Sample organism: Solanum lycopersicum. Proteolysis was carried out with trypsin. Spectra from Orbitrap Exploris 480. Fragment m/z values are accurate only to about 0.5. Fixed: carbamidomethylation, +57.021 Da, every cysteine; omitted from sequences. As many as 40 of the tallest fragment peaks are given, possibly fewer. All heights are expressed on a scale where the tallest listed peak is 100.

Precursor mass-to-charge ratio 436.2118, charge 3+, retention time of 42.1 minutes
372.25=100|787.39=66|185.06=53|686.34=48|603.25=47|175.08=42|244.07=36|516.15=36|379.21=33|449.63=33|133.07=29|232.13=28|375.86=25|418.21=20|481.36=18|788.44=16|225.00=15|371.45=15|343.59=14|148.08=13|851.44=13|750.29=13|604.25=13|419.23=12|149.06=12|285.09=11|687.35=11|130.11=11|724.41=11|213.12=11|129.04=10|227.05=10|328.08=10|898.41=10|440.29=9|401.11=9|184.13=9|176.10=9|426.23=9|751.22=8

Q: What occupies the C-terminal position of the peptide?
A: Arginine, R.

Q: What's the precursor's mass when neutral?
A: Computed: 1305.614 Da. Method: (m/z − 1.00728) × 3.

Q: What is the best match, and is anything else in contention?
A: IVDQTM[+15.9949]SHFGR (prob. 0.99)

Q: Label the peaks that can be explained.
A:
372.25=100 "none"|787.39=66 "none"|185.06=53 "a2"|686.34=48 "none"|603.25=47 "y5"|175.08=42 "y1"|244.07=36 "none"|516.15=36 "y4"|379.21=33 "y3"|449.63=33 "none"|133.07=29 "none"|232.13=28 "y2"|375.86=25 "y6 2+"|418.21=20 "none"|481.36=18 "y8-H2O 2+"|788.44=16 "none"|225.00=15 "none"|371.45=15 "none"|343.59=14 "b6-H2O 2+"|148.08=13 "none"|851.44=13 "y7"|750.29=13 "y6"|604.25=13 "y5 13C"|419.23=12 "none"|149.06=12 "none"|285.09=11 "none"|687.35=11 "none"|130.11=11 "none"|724.41=11 "none"|213.12=11 "b2"|129.04=10 "none"|227.05=10 "none"|328.08=10 "b3"|898.41=10 "none"|440.29=9 "none"|401.11=9 "none"|184.13=9 "none"|176.10=9 "none"|426.23=9 "y7 2+"|751.22=8 "y6 13C"

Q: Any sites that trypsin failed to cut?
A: Count: 0.

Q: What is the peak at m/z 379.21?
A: It is y3 at m/z 379.21: the last 3 residues (FGR), charge 1+.

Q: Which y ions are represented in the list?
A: y1, y2, y3, y4, y5, y6 and y7.